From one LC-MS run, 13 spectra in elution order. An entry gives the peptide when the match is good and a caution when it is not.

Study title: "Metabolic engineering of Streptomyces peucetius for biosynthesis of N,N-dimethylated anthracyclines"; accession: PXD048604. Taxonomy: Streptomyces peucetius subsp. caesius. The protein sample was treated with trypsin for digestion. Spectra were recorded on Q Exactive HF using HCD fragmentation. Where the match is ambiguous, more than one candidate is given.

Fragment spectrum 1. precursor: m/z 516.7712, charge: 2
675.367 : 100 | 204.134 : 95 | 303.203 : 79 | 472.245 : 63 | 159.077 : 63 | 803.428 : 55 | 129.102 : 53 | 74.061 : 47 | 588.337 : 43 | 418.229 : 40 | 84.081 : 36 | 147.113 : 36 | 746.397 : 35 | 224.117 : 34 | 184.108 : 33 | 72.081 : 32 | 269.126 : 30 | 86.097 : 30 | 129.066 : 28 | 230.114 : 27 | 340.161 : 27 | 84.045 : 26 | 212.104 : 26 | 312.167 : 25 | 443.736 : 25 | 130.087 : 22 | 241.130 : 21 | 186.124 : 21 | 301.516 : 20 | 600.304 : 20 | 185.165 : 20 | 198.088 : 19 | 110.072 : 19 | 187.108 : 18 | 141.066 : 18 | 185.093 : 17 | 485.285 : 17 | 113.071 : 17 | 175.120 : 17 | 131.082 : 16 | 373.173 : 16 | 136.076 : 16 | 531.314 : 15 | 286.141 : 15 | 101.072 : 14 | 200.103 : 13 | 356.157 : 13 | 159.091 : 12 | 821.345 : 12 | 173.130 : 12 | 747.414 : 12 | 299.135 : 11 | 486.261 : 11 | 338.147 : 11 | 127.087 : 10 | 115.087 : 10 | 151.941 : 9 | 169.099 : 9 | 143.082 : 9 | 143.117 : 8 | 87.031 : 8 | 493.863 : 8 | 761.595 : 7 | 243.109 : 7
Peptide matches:
1. AGTGASGIDVGK (confident, 99%)
Fragment annotation: 72.081 [Imm-V] | 74.061 [Imm-T] | 84.081 [Imm-K-NH3] | 86.097 [Imm-L/I] | 101.072 [a2] | 129.066 [b2] | 129.102 [y1-H2O] | 130.087 [y1-NH3] | 131.082 [int GT-CO] | 141.066 [int GT-H2O] | 147.113 [y1] | 159.077 [int GT] | 186.124 [y2-H2O] | 187.108 [y2-NH3] | 204.134 [y2] | 212.104 [b3-H2O] | 230.114 [b3] | 269.126 [b4-H2O] | 286.141 [int GID] | 303.203 [y3] | 340.161 [b5-H2O] | 373.173 [int SGID] | 418.229 [y4] | 443.736 [y10-H2O^2] | 472.245 [y11-H2O^2] | 531.314 [y5] | 588.337 [y6] | 675.367 [y7] | 746.397 [y8] | 803.428 [y9]

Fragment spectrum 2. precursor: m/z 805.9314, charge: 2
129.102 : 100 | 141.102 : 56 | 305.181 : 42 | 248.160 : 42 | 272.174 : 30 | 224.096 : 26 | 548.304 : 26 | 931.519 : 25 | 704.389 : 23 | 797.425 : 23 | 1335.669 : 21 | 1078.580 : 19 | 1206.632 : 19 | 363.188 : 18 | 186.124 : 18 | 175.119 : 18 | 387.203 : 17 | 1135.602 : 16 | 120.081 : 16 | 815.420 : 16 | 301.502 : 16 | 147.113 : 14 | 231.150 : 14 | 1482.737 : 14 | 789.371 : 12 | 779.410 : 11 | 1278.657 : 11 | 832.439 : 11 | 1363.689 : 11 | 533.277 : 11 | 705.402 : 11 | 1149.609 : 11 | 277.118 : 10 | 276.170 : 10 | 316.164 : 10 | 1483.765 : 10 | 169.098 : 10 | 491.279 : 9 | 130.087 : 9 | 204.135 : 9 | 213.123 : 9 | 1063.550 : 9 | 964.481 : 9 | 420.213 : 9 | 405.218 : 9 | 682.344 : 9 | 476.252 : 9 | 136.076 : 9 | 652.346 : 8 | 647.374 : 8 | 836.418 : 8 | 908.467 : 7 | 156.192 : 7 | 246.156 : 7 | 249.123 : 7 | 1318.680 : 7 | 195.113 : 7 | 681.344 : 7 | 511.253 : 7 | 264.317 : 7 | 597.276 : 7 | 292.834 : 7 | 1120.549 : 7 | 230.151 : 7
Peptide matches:
1. KFEAGFVQGVK[+57.0215]DTK (likely, 70%)
Fragment annotation: 120.081 [Imm-F] | 129.102 [y1-H2O] | 130.087 [y1-NH3] | 147.113 [y1] | 230.151 [y2-H2O] | 248.160 [y2] | 249.123 [int FE-CO] | 276.170 [b2] | 277.118 [int FE] | 363.188 [y3] | 387.203 [b3-H2O] | 405.218 [b3] | 476.252 [b4] | 533.277 [b5] | 548.304 [y4] | 647.374 [y5] | 682.344 [b12^2] | 704.389 [y6] | 779.410 [b7] | 797.425 [precursor-NH3^2] | 815.420 [y7-NH3] | 832.439 [y7] | 931.519 [y8] | 964.481 [b9] | 1063.550 [b10] | 1078.580 [y9] | 1135.602 [y10] | 1206.632 [y11] | 1318.680 [y12-NH3] | 1335.669 [y12] | 1363.689 [b12] | 1482.737 [y13]

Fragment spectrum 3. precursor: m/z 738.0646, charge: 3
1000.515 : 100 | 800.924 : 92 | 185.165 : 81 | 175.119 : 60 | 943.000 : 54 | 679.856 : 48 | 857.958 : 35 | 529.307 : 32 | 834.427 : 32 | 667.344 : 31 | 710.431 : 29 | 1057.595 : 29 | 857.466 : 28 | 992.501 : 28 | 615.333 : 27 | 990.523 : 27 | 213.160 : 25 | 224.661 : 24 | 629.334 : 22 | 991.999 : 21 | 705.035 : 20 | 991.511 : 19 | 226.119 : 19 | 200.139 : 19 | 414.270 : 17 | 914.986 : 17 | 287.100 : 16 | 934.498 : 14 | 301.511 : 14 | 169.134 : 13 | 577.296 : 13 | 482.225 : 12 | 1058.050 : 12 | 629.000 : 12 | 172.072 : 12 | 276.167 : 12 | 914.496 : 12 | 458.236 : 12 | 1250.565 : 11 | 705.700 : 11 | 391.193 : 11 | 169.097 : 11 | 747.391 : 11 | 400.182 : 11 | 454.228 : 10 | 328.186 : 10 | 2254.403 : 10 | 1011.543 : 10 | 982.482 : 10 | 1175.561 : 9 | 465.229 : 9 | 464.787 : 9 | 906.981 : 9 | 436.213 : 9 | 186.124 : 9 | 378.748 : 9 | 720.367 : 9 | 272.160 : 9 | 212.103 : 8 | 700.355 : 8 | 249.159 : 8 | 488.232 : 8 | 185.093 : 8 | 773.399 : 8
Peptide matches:
1. VLDGNLGK[+57.0215]EGDEATGVAVVRR (likely, 70%)
Fragment annotation: 172.072 [int GN] | 175.119 [y1] | 185.165 [a2] | 213.160 [b2] | 287.100 [int DGN] | 328.186 [b3] | 378.748 [y7^2] | 400.182 [int LDGN] | 464.787 [y9^2] | 482.225 [b5-NH3] | 529.307 [y10^2] | 615.333 [y12^2] | 629.000 [y18^3] | 629.334 [y18^3 isotope] | 667.344 [y19^3] | 679.856 [y13^2] | 705.035 [y20^3] | 800.924 [y15^2] | 857.466 [y16^2] | 914.496 [y17^2] | 943.000 [y18^2] | 991.511 [y19-H2O^2] | 991.999 [y19-NH3^2] | 992.501 [y19-NH3^2 isotope] | 1000.515 [y19^2]

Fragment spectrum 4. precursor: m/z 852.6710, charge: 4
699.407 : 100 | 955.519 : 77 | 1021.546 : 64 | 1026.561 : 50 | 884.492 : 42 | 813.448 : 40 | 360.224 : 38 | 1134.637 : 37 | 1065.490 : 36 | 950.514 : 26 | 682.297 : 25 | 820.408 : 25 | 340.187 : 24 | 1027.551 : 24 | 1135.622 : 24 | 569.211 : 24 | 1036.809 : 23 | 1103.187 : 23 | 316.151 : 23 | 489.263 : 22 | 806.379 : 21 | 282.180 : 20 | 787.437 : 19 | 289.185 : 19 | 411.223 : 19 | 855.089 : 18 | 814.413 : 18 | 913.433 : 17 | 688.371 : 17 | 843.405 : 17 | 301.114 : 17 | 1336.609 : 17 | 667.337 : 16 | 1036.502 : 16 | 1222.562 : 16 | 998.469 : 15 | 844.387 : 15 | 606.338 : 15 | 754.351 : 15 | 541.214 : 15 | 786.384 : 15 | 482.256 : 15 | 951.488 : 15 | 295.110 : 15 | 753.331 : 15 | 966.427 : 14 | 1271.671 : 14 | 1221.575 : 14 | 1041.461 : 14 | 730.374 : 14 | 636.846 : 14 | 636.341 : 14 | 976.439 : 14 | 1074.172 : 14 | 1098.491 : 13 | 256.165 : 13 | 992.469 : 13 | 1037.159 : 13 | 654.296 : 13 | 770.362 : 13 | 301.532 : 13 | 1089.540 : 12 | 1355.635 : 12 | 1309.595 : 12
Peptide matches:
1. VSLDENADFRQPEHEALEDK[+58.0055]AAANPLEAAAK (unlikely, 35%)
Fragment annotation: 282.180 [b3-H2O] | 289.185 [y3] | 301.114 [int NAD] | 316.151 [int SLD] | 340.187 [int PLE] | 360.224 [y4] | 411.223 [int PLEA] | 482.256 [int PLEAA] | 489.263 [y5] | 699.407 [y7] | 813.448 [y8] | 884.492 [y9] | 955.519 [y10] | 998.469 [y27^3] | 1026.561 [y11] | 1036.809 [y28^3] | 1098.491 [b19^2] | 1355.635 [b12-NH3]

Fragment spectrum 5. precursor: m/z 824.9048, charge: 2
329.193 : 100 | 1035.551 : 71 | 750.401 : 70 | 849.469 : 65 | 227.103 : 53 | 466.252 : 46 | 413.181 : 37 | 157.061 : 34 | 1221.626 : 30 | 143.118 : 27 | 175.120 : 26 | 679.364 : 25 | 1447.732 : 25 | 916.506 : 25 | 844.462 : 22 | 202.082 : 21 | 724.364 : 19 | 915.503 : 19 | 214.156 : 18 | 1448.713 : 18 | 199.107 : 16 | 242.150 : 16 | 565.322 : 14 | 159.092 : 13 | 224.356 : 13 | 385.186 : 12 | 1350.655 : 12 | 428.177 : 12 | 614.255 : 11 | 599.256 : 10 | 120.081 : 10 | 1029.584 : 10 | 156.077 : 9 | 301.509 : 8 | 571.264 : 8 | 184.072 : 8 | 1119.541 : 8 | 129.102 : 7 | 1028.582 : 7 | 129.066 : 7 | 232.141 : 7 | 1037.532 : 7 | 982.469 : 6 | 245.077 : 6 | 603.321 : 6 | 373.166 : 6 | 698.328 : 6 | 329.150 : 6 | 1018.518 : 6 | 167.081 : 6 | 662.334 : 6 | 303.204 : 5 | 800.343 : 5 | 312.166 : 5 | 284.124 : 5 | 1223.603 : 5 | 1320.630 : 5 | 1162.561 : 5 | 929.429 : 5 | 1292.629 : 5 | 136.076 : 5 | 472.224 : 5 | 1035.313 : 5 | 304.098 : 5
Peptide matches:
1. [+57.0215]-GSPEWWVANVHPGR (likely, 70%)
Fragment annotation: 159.092 [Imm-W] | 175.120 [y1] | 184.072 [b2-H2O] | 199.107 [int PE-CO] | 202.082 [b2] | 227.103 [int PE] | 232.141 [y2] | 312.166 [y3-NH3] | 329.193 [y3] | 373.166 [int WW] | 413.181 [int PEW] | 428.177 [b4] | 466.252 [y4] | 565.322 [y5] | 614.255 [b5] | 662.334 [y6-NH3] | 679.364 [y6] | 698.328 [int PEWWV] | 724.364 [y12^2] | 750.401 [y7] | 800.343 [b6] | 849.469 [y8] | 1018.518 [y9-NH3] | 1035.551 [y9] | 1221.626 [y10] | 1320.630 [b11] | 1350.655 [y11] | 1447.732 [y12]

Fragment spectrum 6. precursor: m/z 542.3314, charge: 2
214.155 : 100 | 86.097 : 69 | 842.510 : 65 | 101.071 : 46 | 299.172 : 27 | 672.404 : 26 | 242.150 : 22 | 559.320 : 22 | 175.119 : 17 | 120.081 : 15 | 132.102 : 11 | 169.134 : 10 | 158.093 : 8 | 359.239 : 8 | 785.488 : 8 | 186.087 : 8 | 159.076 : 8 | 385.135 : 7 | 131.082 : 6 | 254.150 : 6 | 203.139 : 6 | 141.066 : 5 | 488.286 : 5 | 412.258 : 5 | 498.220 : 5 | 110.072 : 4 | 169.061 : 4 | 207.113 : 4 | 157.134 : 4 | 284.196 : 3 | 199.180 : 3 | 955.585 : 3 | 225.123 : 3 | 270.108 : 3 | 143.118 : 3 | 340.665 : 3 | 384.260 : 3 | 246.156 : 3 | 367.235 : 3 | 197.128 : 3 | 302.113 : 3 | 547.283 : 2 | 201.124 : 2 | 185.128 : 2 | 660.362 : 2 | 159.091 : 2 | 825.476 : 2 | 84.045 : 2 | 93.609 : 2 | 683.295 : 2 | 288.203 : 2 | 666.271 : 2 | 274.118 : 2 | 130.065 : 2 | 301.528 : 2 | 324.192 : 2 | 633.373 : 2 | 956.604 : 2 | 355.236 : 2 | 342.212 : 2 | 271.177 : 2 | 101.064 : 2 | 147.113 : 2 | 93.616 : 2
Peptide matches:
1. [+57.0215]-ALGLLAEALR (likely, 70%)
Fragment annotation: 84.045 [Imm-E-H2O] | 86.097 [Imm-L/I] | 101.071 [a1] | 157.134 [int LA-CO] | 158.093 [y1-NH3] | 175.119 [y1] | 185.128 [int LA] | 214.155 [a2] | 242.150 [b2] | 271.177 [a3] | 284.196 [int LGL] | 288.203 [y2] | 299.172 [b3] | 342.212 [y3-NH3] | 355.236 [int GLLA] | 359.239 [y3] | 384.260 [a4] | 412.258 [b4] | 488.286 [y4] | 559.320 [y5] | 672.404 [y6] | 785.488 [y7] | 825.476 [y8-NH3] | 842.510 [y8]

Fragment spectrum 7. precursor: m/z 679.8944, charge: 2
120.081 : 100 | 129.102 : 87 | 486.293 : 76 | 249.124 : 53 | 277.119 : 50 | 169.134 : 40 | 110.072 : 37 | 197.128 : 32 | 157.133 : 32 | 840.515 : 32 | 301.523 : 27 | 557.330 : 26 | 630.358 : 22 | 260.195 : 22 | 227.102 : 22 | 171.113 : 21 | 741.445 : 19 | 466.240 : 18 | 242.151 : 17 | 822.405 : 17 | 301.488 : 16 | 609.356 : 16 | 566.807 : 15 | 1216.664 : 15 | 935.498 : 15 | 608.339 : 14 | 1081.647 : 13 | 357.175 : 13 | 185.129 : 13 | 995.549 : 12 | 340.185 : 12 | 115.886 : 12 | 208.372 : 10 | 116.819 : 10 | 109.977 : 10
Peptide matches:
1. FEAGIVALAPELK selected as M+1 (confident, 99%)
Fragment annotation: 120.081 [Imm-F] | 129.102 [y1-H2O] | 157.133 [int AL-CO] | 171.113 [int GI] | 185.129 [int AL] | 227.102 [int PE] | 242.151 [int AGI] | 249.124 [a2] | 260.195 [y2] | 277.119 [b2] | 340.185 [int PEL] | 486.293 [y4] | 557.330 [y5] | 741.445 [y7] | 840.515 [y8] | 1081.647 [y11]

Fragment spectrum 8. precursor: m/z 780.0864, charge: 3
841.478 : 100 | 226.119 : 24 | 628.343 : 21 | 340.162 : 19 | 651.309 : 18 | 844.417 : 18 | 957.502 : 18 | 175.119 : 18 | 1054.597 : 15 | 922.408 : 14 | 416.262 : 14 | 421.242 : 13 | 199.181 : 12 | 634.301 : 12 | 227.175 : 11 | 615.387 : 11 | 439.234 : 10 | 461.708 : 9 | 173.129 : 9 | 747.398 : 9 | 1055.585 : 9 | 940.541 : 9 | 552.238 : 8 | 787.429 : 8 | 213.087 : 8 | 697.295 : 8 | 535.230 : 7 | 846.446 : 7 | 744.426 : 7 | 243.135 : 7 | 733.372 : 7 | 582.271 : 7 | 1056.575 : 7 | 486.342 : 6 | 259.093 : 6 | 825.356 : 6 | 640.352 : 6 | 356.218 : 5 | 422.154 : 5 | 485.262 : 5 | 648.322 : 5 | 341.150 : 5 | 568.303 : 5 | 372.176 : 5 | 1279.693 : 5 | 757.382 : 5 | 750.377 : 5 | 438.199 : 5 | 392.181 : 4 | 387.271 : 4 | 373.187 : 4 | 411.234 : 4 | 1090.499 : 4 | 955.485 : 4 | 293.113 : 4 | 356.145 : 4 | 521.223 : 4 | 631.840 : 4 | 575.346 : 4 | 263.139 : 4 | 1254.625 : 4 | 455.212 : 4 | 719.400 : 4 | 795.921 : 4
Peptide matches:
1. ILEEYVVPDPQNVPEEVLVR selected as M+1 (confident, 99%)
Fragment annotation: 175.119 [y1] | 199.181 [a2] | 213.087 [int PD] | 226.119 [int PQ] | 227.175 [b2] | 243.135 [int LE] | 259.093 [int EE] | 263.139 [int YV] | 293.113 [int EY] | 340.162 [int PQN] | 356.145 [int PEE] | 356.218 [b3] | 372.176 [int LEE] | 387.271 [y3] | 392.181 [int EYV] | 421.242 [y7^2] | 422.154 [int EEY] | 438.199 [int PDPQ] | 455.212 [int VPEE] | 485.262 [b4] | 486.342 [y4] | 521.223 [int EEYV] | 552.238 [int PDPQN] | 615.387 [y5] | 631.840 [y11-NH3^2] | 640.352 [y11^2] | 648.322 [b5] | 651.309 [int PDPQNV] | 719.400 [a6] | 744.426 [y6] | 747.398 [b6] | 787.429 [y14-NH3^2] | 795.921 [y14^2] | 841.478 [y7] | 846.446 [b7] | 940.541 [y8] | 1054.597 [y9] | 1279.693 [y11]

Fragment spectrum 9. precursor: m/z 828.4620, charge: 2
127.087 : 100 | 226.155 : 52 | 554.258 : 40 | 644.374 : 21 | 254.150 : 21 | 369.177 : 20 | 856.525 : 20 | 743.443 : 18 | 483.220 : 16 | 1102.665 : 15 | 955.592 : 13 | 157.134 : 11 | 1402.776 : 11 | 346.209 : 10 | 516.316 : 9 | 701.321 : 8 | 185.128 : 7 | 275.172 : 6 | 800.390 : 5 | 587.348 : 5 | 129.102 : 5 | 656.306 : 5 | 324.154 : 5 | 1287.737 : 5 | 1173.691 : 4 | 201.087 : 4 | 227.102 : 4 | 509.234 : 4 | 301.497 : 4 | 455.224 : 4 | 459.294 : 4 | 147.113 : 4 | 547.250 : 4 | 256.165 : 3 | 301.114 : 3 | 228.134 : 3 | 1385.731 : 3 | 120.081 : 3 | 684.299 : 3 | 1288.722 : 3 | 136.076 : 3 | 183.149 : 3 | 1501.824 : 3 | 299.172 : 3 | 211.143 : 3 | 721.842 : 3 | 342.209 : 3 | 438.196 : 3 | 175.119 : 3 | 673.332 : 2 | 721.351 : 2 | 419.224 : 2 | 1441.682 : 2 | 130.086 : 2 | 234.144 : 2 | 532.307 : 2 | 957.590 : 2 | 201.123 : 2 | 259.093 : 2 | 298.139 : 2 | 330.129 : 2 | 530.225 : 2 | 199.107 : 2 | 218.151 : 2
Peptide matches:
1. [+57.0215]-PVDNAFVIVGAGLAGAK (probable, 85%)
Fragment annotation: 120.081 [Imm-F] | 127.087 [a1] | 129.102 [y1-H2O] | 130.086 [y1-NH3] | 147.113 [y1] | 157.134 [int LA-CO] | 185.128 [int LA] | 201.123 [y2-NH3] | 218.151 [y2] | 226.155 [a2] | 228.134 [int VGA] | 254.150 [b2] | 275.172 [y3] | 299.172 [int GAGL] | 301.114 [int DNA] | 346.209 [y4] | 369.177 [b3] | 455.224 [a4] | 459.294 [y5] | 483.220 [b4] | 516.316 [y6] | 554.258 [b5] | 587.348 [y7] | 644.374 [y8] | 673.332 [a6] | 684.299 [b6-NH3] | 701.321 [b6] | 743.443 [y9] | 800.390 [b7] | 856.525 [y10] | 955.592 [y11] | 1102.665 [y12] | 1173.691 [y13] | 1287.737 [y14] | 1385.731 [y15-NH3] | 1402.776 [y15] | 1501.824 [y16]

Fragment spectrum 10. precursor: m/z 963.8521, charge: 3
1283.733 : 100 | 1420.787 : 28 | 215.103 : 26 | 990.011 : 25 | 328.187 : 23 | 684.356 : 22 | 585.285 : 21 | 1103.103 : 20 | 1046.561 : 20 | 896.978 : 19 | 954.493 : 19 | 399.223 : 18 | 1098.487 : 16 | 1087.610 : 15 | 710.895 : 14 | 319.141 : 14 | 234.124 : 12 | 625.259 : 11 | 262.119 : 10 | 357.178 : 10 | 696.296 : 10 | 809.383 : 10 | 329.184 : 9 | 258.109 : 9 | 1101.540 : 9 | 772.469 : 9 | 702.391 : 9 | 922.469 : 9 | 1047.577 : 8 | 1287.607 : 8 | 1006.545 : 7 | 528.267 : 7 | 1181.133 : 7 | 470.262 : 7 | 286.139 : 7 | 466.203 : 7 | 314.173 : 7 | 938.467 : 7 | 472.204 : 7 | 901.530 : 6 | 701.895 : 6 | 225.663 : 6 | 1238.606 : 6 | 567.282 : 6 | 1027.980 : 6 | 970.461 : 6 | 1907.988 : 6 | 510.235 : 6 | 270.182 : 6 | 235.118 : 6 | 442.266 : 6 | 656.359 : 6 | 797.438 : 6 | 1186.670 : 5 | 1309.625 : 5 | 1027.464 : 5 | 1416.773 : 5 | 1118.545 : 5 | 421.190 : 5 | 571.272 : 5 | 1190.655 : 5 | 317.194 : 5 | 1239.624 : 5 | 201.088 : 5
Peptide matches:
1. DVLAEGVILANGDTVHPVSVEETLLAAR selected as M+1 (probable, 90%)
Fragment annotation: 215.103 [b2] | 258.109 [int AEG] | 270.182 [int GVI] | 286.139 [int EGV] | 314.173 [int LAE] | 317.194 [y3] | 328.187 [b3] | 357.178 [int AEGV] | 399.223 [b4] | 528.267 [b5] | 567.282 [b6-H2O] | 585.285 [b6] | 656.359 [a7] | 684.356 [b7] | 702.391 [y13-H2O^2] | 797.438 [b8] | 954.493 [y18^2] | 990.011 [y19^2] | 1046.561 [y20^2] | 1103.103 [y21^2] | 1181.133 [y23^2] | 1907.988 [y18]

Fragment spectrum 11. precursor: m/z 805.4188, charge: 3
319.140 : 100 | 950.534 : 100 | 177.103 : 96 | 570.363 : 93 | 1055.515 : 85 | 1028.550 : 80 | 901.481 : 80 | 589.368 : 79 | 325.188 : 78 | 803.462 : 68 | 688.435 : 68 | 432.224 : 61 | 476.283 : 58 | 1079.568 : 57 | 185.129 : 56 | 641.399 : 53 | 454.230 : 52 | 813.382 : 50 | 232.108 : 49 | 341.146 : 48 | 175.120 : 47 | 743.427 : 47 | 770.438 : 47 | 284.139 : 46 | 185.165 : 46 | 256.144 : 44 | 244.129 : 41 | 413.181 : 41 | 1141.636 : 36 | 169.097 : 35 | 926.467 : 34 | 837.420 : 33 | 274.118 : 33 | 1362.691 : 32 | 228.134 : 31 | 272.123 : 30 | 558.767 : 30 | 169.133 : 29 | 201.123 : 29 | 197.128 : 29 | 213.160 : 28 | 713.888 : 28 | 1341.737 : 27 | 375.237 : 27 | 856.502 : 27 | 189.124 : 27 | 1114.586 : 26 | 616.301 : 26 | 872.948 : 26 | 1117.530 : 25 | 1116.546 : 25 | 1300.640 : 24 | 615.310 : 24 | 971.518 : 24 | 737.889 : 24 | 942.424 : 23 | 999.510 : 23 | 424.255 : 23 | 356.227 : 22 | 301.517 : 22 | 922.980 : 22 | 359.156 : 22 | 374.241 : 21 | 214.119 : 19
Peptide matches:
1. [+57.0215]-FNLFPHMTALANVMEAPVQVK (likely, 70%)
Fragment annotation: 177.103 [a1] | 319.140 [b2] | 325.188 [int PVQ] | 356.227 [y3-H2O] | 374.241 [y3] | 424.255 [int PVQV] | 432.224 [b3] | 558.767 [b9^2] | 570.363 [y5] | 615.310 [b10^2] | 641.399 [y6] | 770.438 [y7] | 901.481 [y8] | 1114.586 [y10] | 1116.546 [b9] | 1300.640 [b11]

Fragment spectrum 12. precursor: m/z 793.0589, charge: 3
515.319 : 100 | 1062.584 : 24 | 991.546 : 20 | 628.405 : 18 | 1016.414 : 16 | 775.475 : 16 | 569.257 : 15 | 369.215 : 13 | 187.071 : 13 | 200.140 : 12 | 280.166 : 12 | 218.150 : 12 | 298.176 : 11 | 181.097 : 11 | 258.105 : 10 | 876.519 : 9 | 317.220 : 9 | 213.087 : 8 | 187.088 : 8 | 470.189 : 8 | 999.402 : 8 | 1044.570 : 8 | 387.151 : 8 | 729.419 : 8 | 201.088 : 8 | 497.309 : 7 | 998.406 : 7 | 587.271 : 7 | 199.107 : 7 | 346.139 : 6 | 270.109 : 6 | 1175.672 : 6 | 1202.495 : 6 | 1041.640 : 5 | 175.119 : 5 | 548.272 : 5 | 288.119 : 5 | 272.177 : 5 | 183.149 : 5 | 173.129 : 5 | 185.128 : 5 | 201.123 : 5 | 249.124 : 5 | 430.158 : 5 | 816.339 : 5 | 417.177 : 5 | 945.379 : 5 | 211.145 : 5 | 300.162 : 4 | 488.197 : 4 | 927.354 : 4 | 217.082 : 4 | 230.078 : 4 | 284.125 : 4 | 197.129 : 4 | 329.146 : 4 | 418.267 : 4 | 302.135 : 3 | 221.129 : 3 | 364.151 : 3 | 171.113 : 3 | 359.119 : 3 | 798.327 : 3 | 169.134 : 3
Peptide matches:
1. N[+0.9840]AAETVNDEAWLADTFIPTVAK (confident, 99%)
Fragment annotation: 171.113 [int VA] | 181.097 [int PT-H2O] | 183.149 [int IP-CO] | 185.128 [int LA] | 187.071 [b2] | 199.107 [int PT] | 200.140 [y2-H2O] | 201.088 [int AE] | 201.123 [y2-NH3] | 211.145 [int IP] | 217.082 [int DT] | 218.150 [y2] | 221.129 [int TF-CO] | 230.078 [int ND] | 249.124 [int TF] | 258.105 [b3] | 270.109 [int ADT-H2O] | 280.166 [int PTV-H2O] | 284.125 [int AET-H2O] | 288.119 [int ADT] | 298.176 [int PTV] | 302.135 [int AET] | 317.220 [y3] | 329.146 [int VND] | 346.139 [int DTF-H2O] | 359.119 [int NDE] | 364.151 [int DTF] | 369.215 [int PTVA] | 387.151 [b4] | 418.267 [y4] | 430.158 [int NDEA] | 470.189 [b5-H2O] | 488.197 [b5] | 497.309 [y5-H2O] | 515.319 [y5] | 569.257 [b6-H2O] | 587.271 [b6] | 628.405 [y6] | 775.475 [y7] | 798.327 [b8-H2O] | 816.339 [b8] | 876.519 [y8] | 945.379 [b9] | 991.546 [y9] | 998.406 [b10-H2O] | 999.402 [b10-NH3] | 1016.414 [b10] | 1044.570 [y10-H2O] | 1062.584 [y10] | 1175.672 [y11] | 1202.495 [b11]

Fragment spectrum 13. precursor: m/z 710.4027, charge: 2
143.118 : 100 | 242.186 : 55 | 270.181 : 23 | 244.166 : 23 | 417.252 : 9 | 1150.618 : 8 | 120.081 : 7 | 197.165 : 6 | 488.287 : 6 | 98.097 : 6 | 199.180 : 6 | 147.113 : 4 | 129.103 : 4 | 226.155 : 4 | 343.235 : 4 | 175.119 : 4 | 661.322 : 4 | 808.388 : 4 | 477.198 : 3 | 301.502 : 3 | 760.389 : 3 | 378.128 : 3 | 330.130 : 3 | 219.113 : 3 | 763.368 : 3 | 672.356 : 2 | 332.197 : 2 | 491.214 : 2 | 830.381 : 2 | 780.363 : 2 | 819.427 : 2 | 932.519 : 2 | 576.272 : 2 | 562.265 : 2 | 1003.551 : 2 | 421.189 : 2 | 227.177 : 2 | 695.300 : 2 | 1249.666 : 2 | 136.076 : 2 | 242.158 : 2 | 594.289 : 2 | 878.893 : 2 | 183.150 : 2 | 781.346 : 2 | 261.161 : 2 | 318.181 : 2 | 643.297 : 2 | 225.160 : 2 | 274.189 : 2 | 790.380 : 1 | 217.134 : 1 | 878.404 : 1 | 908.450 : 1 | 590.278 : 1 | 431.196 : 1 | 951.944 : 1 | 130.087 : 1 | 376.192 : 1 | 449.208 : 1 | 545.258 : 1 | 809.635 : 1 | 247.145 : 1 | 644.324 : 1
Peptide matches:
1. [+57.0215]-IVFALFDDVVPK (likely, 75%)
Fragment annotation: 120.081 [Imm-F] | 129.103 [y1-H2O] | 130.087 [y1-NH3] | 143.118 [a1] | 147.113 [y1] | 219.113 [int FA] | 226.155 [y2-H2O] | 242.186 [a2] | 244.166 [y2] | 247.145 [int VF] | 261.161 [int LF] | 270.181 [b2] | 318.181 [int VFA] | 330.130 [int DDV] | 332.197 [int FAL] | 343.235 [y3] | 378.128 [int FDD] | 417.252 [b3] | 477.198 [int FDDV] | 488.287 [b4] | 491.214 [int LFDD] | 672.356 [y6] | 819.427 [y7] | 932.519 [y8] | 1003.551 [y9] | 1150.618 [y10]